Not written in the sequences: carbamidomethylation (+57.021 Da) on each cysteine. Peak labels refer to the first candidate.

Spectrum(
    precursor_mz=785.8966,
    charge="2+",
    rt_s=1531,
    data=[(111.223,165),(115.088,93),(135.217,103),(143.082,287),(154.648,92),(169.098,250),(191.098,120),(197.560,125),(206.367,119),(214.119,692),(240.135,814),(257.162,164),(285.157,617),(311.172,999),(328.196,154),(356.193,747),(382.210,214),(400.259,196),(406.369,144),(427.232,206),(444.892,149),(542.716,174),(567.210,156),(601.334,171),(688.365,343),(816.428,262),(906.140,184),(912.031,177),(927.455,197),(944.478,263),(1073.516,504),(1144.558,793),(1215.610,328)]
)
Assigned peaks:
y4: 400.26
y6 +SN: 601.33
y7 +S: 688.37
y8 +Q: 816.43
y9 +Q: 944.48
y10 +E: 1073.52
y11 +A: 1144.56
y12 +A: 1215.61
b2 +AA: 143.08
b3 +A: 214.12
b4 +A: 285.16
b5 +A: 356.19
b6 +A: 427.23
y9-NH3: 927.46
a2: 115.09
a4: 257.16
a5: 328.20
Peptide candidates:
- AAAAAAAEQQSSNGPVK [99%]
PTMs: none
Precursor mass error: +2.5 ppm
Intensity explained: 60%
Bond coverage: 11 of 16
Source protein: Beta-sarcoglycan (SGCB, Q16585)
Observed mass: 1569.779 Da
Order taken from the database: S12-N13, G14-K17

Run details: Organism(s): Homo sapiens. Note that fragmentation was by HCD.